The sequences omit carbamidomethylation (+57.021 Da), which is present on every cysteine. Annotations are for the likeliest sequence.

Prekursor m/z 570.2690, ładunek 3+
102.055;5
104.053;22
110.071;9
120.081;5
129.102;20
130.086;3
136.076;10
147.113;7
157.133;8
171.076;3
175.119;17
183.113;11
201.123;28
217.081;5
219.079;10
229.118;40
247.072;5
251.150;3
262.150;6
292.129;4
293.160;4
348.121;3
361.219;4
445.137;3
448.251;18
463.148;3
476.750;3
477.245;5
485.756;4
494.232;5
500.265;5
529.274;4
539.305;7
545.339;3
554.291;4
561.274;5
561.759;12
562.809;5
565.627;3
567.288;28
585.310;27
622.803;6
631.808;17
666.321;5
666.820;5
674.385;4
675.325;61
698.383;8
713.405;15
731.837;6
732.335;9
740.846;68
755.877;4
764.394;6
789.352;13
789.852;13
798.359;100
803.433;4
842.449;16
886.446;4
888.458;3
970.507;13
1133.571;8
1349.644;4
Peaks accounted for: {"y1 +R": 175.119, "y2 +S": 262.150, "y3 +V": 361.219, "y4 +S": 448.251, "y5 +H": 585.310, "y5(2+)": 293.160, "y6 +K": 713.405, "y7 +E": 842.449, "y8 +Q": 970.507, "y8(2+)": 485.756, "y9 +Y": 1133.571, "y9(2+)": 567.288, "y10(2+) +E": 631.808, "y11 +S": 1349.644, "y11(2+)": 675.325, "y12(2+) +M": 740.846, "y12(3+)": 494.232, "y13(2+) +D": 798.359, "b2 +ID": 229.118, "y8-H2O(2+)": 476.750, "y8-NH3(2+)": 477.245, "y10-H2O(2+)": 622.803, "y11-H2O(2+)": 666.321, "y12-H2O(2+)": 731.837, "y12-NH3(2+)": 732.335, "y13-H2O(2+)": 789.352, "y13-NH3(2+)": 789.852, "a2": 201.123, "internal SE": 217.081, "internal MS": 219.079, "internal YQ": 292.129, "internal MSE": 348.121, "internal DMSE": 463.148, "immonium E": 102.055, "immonium M": 104.053, "immonium H": 110.071, "immonium Y": 136.076, "y11-H2O(2+)+i": 666.820}
Peptide: IDMSEYQEKHSVSR (99%)
Modified residues: none
Precursor error: -2.0 ppm
Matched intensity: 81%
Bond coverage: 13 of 13
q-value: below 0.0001
Measured neutral mass: 1707.785 Da
Order not shown by the fragments: none

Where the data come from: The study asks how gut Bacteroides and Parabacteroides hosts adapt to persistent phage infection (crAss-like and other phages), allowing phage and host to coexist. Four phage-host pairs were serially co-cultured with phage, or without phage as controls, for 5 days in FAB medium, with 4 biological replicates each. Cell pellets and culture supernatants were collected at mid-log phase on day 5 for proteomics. Protease used: trypsin. Note that the data were acquired on Orbitrap Exploris 480 with HCD fragmentation.